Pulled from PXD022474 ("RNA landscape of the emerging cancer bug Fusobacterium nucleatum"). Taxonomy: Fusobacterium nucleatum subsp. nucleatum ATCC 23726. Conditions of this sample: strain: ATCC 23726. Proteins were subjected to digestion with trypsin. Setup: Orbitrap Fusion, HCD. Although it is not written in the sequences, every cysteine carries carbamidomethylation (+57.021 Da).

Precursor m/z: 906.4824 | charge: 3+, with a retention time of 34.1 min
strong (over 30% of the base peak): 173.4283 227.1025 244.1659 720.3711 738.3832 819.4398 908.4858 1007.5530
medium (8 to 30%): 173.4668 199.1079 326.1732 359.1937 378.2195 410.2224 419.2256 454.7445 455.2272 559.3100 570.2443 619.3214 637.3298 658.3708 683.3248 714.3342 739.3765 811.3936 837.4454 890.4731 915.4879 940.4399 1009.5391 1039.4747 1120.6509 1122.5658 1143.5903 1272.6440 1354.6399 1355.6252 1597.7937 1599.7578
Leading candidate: [+26.0157]-IHTSTATVAVLPEVEDIQEVTVDPK, probability 90%
Precursor mass error: +3.0 ppm
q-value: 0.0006
Protein: Peptide chain release factor 1 (prfA, Q8R5W0)
Residues: 203-227
Neutral mass: 2716.425 Da
Order taken from the database: I1-T3, S4-A6, P12-V14, D16-I17, Q18-E19, T21-V22, P24-K25
Identified fragments:
int. PE-28 199.1079
int. PE 227.1025
y2 244.1659
int. PEV 326.1732
y3 359.1937
b3 378.2195
b8-18^2 410.2224
b8^2 419.2256
b9^2 454.7445
y5 559.3100
int. PEVED 570.2443
b6-18 619.3214
b6 637.3298
y6 658.3708
int. PEVEDI 683.3248
b7-18 720.3711
b7 738.3832
b8-18 819.4398
b8 837.4454
b9-18 890.4731
b9 908.4858
y8 915.4879
b10 1007.5530
b11 1120.6509
y10 1143.5903
y11 1272.6440
y14 1597.7937